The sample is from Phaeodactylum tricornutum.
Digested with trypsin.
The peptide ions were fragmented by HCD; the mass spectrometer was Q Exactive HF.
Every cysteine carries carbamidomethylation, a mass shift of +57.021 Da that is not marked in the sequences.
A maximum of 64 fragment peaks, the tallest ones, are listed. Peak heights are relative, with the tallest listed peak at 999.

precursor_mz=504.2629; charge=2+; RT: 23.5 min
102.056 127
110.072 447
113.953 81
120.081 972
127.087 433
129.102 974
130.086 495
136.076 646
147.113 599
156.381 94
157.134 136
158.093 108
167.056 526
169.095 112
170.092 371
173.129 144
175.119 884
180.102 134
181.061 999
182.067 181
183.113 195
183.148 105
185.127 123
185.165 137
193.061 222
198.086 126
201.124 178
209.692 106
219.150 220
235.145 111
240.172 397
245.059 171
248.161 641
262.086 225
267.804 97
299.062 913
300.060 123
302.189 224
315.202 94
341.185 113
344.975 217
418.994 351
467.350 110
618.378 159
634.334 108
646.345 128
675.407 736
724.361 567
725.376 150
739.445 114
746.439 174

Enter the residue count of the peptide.
The peptide has 10 residues.

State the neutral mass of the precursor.
It is 1006.511 Da, since (m/z − 1.00728) × 2 gives that value.

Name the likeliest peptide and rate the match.
NM[Oxidation]AGLGSLTK - very high

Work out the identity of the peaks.
147.113 [y1], 248.161 [y2], 618.378 [y6], 675.407 [y7], 746.439 [y8], 262.086 [b2], 129.102 [y1-H2O], 130.086 [y1-NH3], 198.086 [b2-CH4SO], 245.059 [b2-NH3]